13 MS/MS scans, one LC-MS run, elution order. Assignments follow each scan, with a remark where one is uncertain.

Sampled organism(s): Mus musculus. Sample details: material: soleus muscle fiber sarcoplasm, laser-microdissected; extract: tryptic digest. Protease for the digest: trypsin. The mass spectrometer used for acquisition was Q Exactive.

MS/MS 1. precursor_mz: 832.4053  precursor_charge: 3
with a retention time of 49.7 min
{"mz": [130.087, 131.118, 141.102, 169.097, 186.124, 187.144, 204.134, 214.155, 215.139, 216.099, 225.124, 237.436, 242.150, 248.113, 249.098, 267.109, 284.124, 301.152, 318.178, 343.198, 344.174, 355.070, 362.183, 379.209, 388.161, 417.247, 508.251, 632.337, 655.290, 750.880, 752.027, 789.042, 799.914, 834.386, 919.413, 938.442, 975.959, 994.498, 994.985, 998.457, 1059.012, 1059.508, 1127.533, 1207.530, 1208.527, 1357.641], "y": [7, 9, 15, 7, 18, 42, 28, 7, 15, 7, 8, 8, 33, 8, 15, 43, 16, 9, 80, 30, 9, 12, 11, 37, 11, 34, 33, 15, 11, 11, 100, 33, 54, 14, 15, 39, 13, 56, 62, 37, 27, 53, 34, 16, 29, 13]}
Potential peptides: no confident match

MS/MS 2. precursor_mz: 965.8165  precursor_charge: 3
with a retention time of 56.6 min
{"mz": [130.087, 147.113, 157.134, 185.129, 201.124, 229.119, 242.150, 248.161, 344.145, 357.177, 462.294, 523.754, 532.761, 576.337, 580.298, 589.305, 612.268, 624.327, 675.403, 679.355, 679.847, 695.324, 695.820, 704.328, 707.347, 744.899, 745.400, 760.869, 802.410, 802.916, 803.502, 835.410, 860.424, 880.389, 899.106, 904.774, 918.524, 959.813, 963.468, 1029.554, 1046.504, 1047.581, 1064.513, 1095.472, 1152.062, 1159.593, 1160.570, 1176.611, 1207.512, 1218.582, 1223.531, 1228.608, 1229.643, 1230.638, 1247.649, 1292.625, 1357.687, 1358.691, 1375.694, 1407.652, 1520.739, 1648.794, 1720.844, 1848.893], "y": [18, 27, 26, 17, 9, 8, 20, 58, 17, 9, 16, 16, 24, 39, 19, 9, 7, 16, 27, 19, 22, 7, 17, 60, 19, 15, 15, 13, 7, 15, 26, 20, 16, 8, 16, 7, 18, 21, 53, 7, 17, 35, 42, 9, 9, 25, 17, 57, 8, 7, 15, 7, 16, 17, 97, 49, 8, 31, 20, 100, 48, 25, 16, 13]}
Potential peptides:
1) ALQEAH(cam)QQTLDDLQAEEDKVNTLTK (prob. 60%)
2) ALQE(cam)AHQQTLDDLQAEEDKVNTLTK (prob. 10%)
3) another sequence or form (prob. 30%)
Peak labels for the leading candidate: 130.087 is y1-NH3, 147.113 is y1, 157.134 is a2, 185.129 is b2, 201.124 is LD-CO internal, 229.119 is LD internal, 242.150 is LQ internal, 248.161 is y2, 344.145 is LDD internal, 357.177 is DLQ internal, 462.294 is y4, 523.754 is b9-H2O^2, 532.761 is b9^2, 576.337 is y5, 580.298 is b10-H2O^2, 589.305 is b10^2, 624.327 is y11^2, 675.403 is y6, 679.355 is y12-H2O^2, 679.847 is y12-NH3^2, 695.324 is b12-H2O^2, 695.820 is b12-NH3^2, 704.328 is b12^2, 707.347 is b6, 744.899 is y13^2, 745.400 is y13^2 M+1, 760.869 is b13^2, 802.410 is y14^2, 803.502 is y7, 835.410 is b7, 860.424 is b15^2, 918.524 is y8, 959.813 is precursor-H2O^3, 963.468 is b8, 1029.554 is y9-H2O, 1046.504 is b9-H2O, 1047.581 is y9, 1064.513 is b9, 1152.062 is b20-NH3^2, 1159.593 is b10-H2O, 1160.570 is b20^2, 1176.611 is y10, 1229.643 is y11-H2O, 1230.638 is y11-NH3, 1247.649 is y11, 1292.625 is b11, 1357.687 is y12-H2O, 1358.691 is y12-NH3, 1375.694 is y12, 1407.652 is b12, 1520.739 is b13, 1648.794 is b14, 1848.893 is b16

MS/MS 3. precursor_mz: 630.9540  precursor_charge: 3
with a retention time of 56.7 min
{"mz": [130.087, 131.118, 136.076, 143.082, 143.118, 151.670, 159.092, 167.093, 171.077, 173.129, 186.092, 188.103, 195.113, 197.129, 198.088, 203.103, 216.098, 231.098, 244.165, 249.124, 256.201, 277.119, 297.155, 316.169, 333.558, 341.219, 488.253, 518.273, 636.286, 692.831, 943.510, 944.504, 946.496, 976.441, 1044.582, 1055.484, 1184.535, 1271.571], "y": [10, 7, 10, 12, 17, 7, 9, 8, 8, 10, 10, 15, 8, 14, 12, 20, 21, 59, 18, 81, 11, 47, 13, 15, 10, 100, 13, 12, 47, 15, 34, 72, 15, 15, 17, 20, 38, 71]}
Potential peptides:
1) FETEISEDDIH(cam)ANWK (prob. 30%)
2) another sequence or form (prob. 70%)
Peak labels: 130.087 is y1-NH3, 159.092 is Imm-W, 249.124 is a2, 277.119 is b2, 316.169 is y2-NH3, 518.273 is y4, 636.286 is y10^2, 692.831 is y11^2, 1055.484 is y8, 1184.535 is y9, 1271.571 is y10

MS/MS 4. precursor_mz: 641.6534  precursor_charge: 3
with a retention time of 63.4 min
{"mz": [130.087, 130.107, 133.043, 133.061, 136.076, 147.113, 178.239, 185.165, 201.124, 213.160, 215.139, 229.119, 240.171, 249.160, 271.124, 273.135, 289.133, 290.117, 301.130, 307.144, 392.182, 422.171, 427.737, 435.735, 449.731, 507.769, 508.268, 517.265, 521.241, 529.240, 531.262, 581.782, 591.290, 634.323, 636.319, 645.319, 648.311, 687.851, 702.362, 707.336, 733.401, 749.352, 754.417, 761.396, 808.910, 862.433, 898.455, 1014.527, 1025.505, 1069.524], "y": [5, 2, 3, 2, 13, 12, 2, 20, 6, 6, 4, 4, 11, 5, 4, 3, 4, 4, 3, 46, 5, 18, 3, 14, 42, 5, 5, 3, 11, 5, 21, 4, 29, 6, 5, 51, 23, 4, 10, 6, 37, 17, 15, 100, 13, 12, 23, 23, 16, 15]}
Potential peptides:
1) (cam)-VRYDGIHYLDIVDC(cam)K (prob. 70%)
2) another sequence or form (prob. 30%)
Peak labels: 130.087 is y1-NH3, 133.043 is Imm-C(cam), 136.076 is Imm-Y, 147.113 is y1, 185.165 is IV-CO internal, 201.124 is LD-CO internal, 213.160 is IV internal, 229.119 is LD internal, 273.135 is HY-CO internal, 289.133 is y2-H2O, 290.117 is y2-NH3, 301.130 is HY internal, 307.144 is y2, 392.182 is YLD internal, 422.171 is y3, 449.731 is b7^2, 521.241 is y4, 529.240 is HYLD internal, 531.262 is b8^2, 581.782 is y9^2, 591.290 is b4, 634.323 is y5, 636.319 is b10-H2O^2, 645.319 is b10^2, 648.311 is b5, 733.401 is a6, 749.352 is y6, 761.396 is b6, 808.910 is b13^2, 862.433 is y7, 898.455 is b7, 1025.505 is y8

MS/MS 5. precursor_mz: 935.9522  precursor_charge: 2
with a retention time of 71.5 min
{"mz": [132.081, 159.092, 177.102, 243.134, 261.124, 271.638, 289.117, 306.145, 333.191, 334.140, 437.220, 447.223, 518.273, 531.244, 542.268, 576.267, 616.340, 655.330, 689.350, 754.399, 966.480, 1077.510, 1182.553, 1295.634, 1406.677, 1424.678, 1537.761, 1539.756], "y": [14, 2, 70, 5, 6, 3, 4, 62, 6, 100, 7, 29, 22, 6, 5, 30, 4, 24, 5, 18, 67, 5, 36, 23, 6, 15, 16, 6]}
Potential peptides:
1) (cam)-FEIELSEPDVHGQWK (prob. 70%)
2) another sequence or form (prob. 30%)
Peak labels: 159.092 is Imm-W, 177.102 is a1, 243.134 is EI internal, 306.145 is a2, 333.191 is y2, 334.140 is b2, 447.223 is b3, 518.273 is y4, 576.267 is b4, 655.330 is y5, 689.350 is b5, 754.399 is y6, 966.480 is y8, 1077.510 is y9-H2O, 1182.553 is y10, 1295.634 is y11, 1406.677 is y12-H2O, 1424.678 is y12, 1537.761 is y13

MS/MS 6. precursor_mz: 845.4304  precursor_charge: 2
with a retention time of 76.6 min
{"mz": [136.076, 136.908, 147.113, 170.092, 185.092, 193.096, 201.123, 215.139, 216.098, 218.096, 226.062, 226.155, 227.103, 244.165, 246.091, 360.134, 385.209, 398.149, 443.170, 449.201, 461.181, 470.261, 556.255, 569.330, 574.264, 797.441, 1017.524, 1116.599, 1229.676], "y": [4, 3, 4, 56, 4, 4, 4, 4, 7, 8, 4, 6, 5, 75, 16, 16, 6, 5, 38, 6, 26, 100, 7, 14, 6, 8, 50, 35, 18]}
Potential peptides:
1) (cam)-GMNTLVGYDLVPEPK (prob. 65%)
2) GM(cam)NTLVGYDLVPEPK (prob. 5%)
3) another sequence or form (prob. 30%)
Peak labels for the leading candidate: 136.076 is Imm-Y, 147.113 is y1, 215.139 is TL internal, 216.098 is NT internal, 218.096 is a2, 226.155 is y2-H2O, 227.103 is PE internal, 244.165 is y2, 246.091 is b2, 360.134 is b3, 443.170 is b4-H2O, 449.201 is GYDL internal, 461.181 is b4, 470.261 is y4, 556.255 is b5-H2O, 569.330 is y5, 574.264 is b5, 797.441 is y7, 1017.524 is y9, 1116.599 is y10, 1229.676 is y11

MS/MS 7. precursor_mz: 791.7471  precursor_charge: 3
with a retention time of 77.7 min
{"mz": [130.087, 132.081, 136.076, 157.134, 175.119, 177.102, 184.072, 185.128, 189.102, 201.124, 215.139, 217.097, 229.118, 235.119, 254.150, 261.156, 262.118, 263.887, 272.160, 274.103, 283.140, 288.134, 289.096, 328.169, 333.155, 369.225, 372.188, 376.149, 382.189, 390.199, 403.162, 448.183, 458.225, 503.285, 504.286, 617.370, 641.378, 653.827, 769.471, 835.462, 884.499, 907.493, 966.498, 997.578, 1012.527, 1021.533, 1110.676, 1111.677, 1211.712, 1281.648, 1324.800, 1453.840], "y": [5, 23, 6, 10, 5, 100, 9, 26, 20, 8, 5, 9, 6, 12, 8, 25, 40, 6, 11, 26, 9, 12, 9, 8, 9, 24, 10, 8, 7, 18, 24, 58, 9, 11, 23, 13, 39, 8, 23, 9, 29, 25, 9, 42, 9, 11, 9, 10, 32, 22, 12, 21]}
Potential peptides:
1) (cam)-FGADIC(cam)QAELTIIDKPHFIK (prob. 75%)
2) another sequence or form (prob. 25%)
Peak labels: 130.087 is y1-NH3, 177.102 is a1, 201.124 is DI-CO internal, 215.139 is LT internal, 229.118 is DI internal, 235.119 is PH internal, 262.118 is b2, 289.096 is C(cam)Q internal, 333.155 is b3, 382.189 is PHF internal, 448.183 is b4, 641.378 is y5, 769.471 is y6, 884.499 is y7, 997.578 is y8, 1012.527 is y17-NH3^2, 1110.676 is y9, 1111.677 is y9 M+1, 1211.712 is y10, 1324.800 is y11, 1453.840 is y12

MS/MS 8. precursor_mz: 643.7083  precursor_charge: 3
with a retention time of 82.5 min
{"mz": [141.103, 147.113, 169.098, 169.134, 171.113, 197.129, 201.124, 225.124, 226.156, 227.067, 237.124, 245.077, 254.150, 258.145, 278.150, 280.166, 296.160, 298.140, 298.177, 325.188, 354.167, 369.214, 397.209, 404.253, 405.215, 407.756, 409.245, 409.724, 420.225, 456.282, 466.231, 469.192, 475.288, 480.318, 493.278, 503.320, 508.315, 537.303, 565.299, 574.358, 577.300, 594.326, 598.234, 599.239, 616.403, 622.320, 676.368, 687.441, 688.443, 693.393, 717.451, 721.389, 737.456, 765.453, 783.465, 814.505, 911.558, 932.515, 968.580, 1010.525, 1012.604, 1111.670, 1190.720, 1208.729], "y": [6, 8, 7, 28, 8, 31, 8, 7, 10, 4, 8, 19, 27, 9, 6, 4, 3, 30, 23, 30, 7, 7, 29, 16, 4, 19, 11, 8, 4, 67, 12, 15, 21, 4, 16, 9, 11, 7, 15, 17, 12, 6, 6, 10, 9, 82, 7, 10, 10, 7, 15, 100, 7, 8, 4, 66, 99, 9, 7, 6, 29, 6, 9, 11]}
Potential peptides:
1) (cam)-VPAPAEVPVTPPTLVSGLK (prob. 75%)
2) another sequence or form (prob. 25%)
Peak labels: 141.103 is PA-CO internal, 147.113 is y1, 169.098 is PA internal, 169.134 is VP-CO internal, 171.113 is GL internal, 197.129 is VP internal, 201.124 is VT internal, 226.156 is a2, 254.150 is b2, 258.145 is SGL internal, 278.150 is TPP-H2O internal, 280.166 is PVT-H2O internal, 296.160 is TPP internal, 298.140 is PAE internal, 298.177 is PVT internal, 325.188 is b3, 397.209 is PAEV internal, 404.253 is y4, 407.756 is y8^2, 409.245 is PPTL internal, 456.282 is y9^2, 466.231 is PAPAE internal, 493.278 is b5, 503.320 is y5, 508.315 is PPTLV internal, 565.299 is PAPAEV internal, 594.326 is a6, 616.403 is y6, 622.320 is b6, 693.393 is a7, 717.451 is y7, 721.389 is b7, 814.505 is y8, 911.558 is y9, 1012.604 is y10, 1111.670 is y11, 1190.720 is y12-H2O, 1208.729 is y12

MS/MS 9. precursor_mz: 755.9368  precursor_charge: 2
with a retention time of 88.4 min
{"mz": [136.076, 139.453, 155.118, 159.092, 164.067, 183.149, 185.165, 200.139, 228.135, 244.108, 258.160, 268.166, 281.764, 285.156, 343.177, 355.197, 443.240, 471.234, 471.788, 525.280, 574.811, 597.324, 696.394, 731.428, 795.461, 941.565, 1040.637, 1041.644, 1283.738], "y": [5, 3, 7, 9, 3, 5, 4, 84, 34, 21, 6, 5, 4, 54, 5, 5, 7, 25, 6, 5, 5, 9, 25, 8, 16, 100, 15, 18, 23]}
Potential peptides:
1) (cam)-GIGWVPIGSLEVVK (prob. 35%)
2) another sequence or form (prob. 65%)
Peak labels: 159.092 is Imm-W, 200.139 is a2, 228.135 is b2, 244.108 is GW internal, 268.166 is PIG internal, 285.156 is b3, 343.177 is GWV internal, 355.197 is PIGS internal, 443.240 is a4, 471.234 is b4, 597.324 is PIGSLE internal, 731.428 is y7, 941.565 is y9, 1040.637 is y10, 1041.644 is y10 M+1, 1283.738 is y12

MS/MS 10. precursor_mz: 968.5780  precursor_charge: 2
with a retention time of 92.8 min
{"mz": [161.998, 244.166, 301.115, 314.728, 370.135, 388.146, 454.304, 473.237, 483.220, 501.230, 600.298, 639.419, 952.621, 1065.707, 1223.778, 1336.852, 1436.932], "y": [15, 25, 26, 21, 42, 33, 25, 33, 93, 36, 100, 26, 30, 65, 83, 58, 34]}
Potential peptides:
1) (cam)-AGDSIVLSAISILGKPLPK (prob. 75%)
2) another sequence or form (prob. 25%)
Peak labels: 244.166 is y2, 301.115 is b3, 370.135 is b4-H2O, 388.146 is b4, 454.304 is y4, 473.237 is a5, 483.220 is b5-H2O, 501.230 is b5, 600.298 is b6, 639.419 is y6, 952.621 is y9, 1065.707 is y10, 1223.778 is y12, 1336.852 is y13

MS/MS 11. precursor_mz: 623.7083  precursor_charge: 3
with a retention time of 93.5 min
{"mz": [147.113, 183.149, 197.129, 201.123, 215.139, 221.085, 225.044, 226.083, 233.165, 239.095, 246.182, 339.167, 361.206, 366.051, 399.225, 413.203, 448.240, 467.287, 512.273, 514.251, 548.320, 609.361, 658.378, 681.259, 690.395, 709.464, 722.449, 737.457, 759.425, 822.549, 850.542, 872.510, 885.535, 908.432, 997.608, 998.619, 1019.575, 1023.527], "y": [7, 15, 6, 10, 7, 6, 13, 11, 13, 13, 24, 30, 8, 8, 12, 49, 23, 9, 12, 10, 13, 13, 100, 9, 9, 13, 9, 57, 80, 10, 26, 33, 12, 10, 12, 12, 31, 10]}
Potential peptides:
1) (cam)-VKELPLIFITPLSDVK (prob. 55%)
2) VK(cam)ELPLIFITPLSDVK (prob. 10%)
3) VKE(cam)LPLIFITPLSDVK (prob. 10%)
4) another sequence or form (prob. 25%)
Peak labels for the leading candidate: 147.113 is y1, 197.129 is IT-H2O internal, 201.123 is LS internal, 215.139 is IT internal, 246.182 is y2, 361.206 is y3, 399.225 is TPLS internal, 413.203 is PLSD internal, 448.240 is y4, 512.273 is PLSDV internal, 658.378 is y6, 709.464 is a6, 737.457 is b6, 759.425 is y7, 822.549 is a7, 850.542 is b7, 872.510 is y8, 997.608 is b8, 998.619 is b8 M+1, 1019.575 is y9

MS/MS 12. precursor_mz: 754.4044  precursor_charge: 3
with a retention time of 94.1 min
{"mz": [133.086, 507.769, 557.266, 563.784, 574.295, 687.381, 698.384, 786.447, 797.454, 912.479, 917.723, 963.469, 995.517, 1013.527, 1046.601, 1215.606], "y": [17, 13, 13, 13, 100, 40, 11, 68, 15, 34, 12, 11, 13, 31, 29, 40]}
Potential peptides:
1) (cam)-KGQVDLVDTMAFLVIPNSTR (prob. 20%)
2) K(cam)GQVDLVDTMAFLVIPNSTR (prob. 10%)
3) another sequence or form (prob. 70%)
Peak labels for the leading candidate: 557.266 is y5-NH3, 563.784 is b10-H2O^2, 574.295 is y5, 687.381 is y6, 698.384 is b6, 786.447 is y7, 797.454 is b7, 912.479 is b8, 995.517 is b9-H2O, 1013.527 is b9, 1046.601 is y9, 1215.606 is b11

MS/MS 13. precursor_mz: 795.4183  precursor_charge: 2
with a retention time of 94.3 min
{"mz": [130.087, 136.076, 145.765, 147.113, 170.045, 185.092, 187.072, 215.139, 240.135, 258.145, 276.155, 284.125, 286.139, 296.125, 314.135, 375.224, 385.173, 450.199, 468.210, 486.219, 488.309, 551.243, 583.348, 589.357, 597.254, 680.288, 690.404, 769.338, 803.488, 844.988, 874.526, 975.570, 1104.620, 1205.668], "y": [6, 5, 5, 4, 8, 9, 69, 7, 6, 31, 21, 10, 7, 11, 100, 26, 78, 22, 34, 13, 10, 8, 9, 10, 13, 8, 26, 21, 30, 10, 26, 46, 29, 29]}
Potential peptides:
1) (fo)-VGEATETALTTLVEK (prob. 90%)
Peak labels: 130.087 is y1-NH3, 147.113 is y1, 185.092 is b2, 187.072 is GE internal, 215.139 is LT internal, 258.145 is y2-H2O, 276.155 is y2, 286.139 is a3, 296.125 is b3-H2O, 314.135 is b3, 375.224 is y3, 385.173 is b4, 468.210 is b5-H2O, 486.219 is b5, 488.309 is y4, 589.357 is y5, 597.254 is b6-H2O, 690.404 is y6, 769.338 is b8-H2O, 803.488 is y7, 874.526 is y8, 975.570 is y9, 1104.620 is y10, 1205.668 is y11